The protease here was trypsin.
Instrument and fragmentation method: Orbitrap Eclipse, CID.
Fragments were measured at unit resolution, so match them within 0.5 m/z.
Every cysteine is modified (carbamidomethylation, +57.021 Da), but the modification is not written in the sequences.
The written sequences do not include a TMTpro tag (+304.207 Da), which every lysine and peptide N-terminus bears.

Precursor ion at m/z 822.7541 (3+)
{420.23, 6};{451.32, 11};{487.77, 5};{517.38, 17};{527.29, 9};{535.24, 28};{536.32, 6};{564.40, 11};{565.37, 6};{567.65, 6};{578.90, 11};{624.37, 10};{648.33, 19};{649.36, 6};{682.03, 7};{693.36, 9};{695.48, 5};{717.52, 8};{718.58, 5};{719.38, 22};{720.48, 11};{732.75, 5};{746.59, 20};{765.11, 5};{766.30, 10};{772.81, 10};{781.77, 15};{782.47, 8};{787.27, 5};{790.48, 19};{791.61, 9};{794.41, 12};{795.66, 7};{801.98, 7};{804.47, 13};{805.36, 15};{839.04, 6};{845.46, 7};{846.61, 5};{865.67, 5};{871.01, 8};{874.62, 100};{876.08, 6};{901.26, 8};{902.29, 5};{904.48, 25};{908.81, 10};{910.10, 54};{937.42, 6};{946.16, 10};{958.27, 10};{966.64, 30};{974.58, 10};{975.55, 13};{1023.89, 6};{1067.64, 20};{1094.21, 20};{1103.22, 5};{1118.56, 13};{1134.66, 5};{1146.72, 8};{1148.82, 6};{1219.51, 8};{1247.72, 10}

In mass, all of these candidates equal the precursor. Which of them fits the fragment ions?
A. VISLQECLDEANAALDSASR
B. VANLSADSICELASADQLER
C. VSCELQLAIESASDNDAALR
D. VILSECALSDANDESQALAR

A, VISLQECLDEANAALDSASR.

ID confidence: high
Assignments: 420.23 y4, 517.38 b2, 535.24 y5, 536.32 y5 M+1, 648.33 y6, 649.36 y6 M+1, 717.52 b4, 719.38 y7, 720.48 y7 M+1, 746.59 b10++, 790.48 y8, 791.61 y8 M+1, 839.04 b12++, 845.46 b5, 874.62 b13++, 904.48 y9, 910.10 b14++, 966.64 b15++, 974.58 b6, 975.55 y10, 1067.64 b17++, 1094.21 b18-H2O++, 1103.22 b18++, 1134.66 b7, 1146.72 b19++, 1219.51 y12, 1247.72 b8